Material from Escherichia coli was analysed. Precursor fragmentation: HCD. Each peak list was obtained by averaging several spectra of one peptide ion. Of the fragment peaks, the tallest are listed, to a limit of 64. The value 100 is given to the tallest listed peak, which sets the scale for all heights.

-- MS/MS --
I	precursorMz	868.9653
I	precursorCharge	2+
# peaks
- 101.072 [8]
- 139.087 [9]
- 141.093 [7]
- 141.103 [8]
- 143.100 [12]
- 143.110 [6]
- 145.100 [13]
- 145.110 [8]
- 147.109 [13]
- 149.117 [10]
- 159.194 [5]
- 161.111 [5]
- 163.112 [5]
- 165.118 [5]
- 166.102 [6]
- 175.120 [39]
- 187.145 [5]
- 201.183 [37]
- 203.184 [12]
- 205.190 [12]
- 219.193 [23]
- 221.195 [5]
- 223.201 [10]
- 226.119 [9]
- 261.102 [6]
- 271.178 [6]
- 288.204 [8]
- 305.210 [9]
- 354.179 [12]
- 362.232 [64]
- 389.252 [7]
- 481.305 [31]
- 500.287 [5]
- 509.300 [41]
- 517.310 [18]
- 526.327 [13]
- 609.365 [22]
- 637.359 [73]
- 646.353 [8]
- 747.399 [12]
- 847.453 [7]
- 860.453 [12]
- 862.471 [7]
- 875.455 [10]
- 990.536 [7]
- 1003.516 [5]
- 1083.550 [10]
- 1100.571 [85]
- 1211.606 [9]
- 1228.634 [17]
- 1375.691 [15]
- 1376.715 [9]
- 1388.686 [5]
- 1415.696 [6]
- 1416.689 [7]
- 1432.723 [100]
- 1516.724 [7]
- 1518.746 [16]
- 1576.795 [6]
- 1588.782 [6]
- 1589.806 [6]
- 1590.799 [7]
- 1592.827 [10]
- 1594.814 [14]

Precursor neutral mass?
Evaluating 2 × (m/z − 1.00728) gives 1735.916 Da.

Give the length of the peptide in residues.
It contains 12 residues.

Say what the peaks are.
[(101.072, "imm. Q"), (175.120, "y1"), (226.119, "internal-QP"), (271.178, "y2-17"), (288.204, "y2"), (305.210, "tag ion"), (354.179, "internal-QPQ"), (362.232, "b1"), (389.252, "y3"), (481.305, "a2"), (500.287, "y4-17"), (509.300, "b2"), (517.310, "y4"), (609.365, "a3"), (637.359, "b3"), (646.353, "y5"), (747.399, "y6"), (860.453, "parent-17(2+)"), (862.471, "b5"), (875.455, "y7"), (990.536, "b6"), (1003.516, "y8"), (1083.550, "y9-17"), (1100.571, "y9"), (1211.606, "y10-17"), (1228.634, "y10"), (1375.691, "y11"), (1376.715, "y11 isotope"), (1432.723, "b10-17")]

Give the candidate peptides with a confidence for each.
1) [iTRAQ8plex]-GFQPQQTEQTLR | 99%

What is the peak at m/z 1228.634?
Ion: y10. m/z: 1228.634. Corresponds to the last 10 residues (QPQQTEQTLR), charge 1+.

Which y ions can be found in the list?
y1, y2, y3, y4, y5, y6, y7, y8, y9, y10 and y11.